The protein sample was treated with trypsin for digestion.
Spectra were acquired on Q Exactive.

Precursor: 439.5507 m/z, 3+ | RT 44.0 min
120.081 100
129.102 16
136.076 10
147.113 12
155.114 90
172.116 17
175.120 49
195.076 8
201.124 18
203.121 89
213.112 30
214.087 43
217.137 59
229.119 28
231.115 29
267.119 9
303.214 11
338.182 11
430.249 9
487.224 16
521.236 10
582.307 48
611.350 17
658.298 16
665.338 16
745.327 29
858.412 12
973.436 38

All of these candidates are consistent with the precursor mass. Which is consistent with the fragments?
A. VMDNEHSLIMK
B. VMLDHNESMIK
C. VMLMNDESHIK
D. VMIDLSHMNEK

The answer is D, VMIDLSHMNEK. Totals of matched b and y ions: 2 for A, 5 for B, 4 for C and 8 for D.

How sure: confident
Annotated peaks: 147.113 -> y1; 521.236 -> y4; 658.298 -> y5; 745.327 -> y6; 858.412 -> y7; 973.436 -> y8; 487.224 -> y8(2+); 231.115 -> b2; 129.102 -> y1-18; 203.121 -> a2; 338.182 -> int. LSH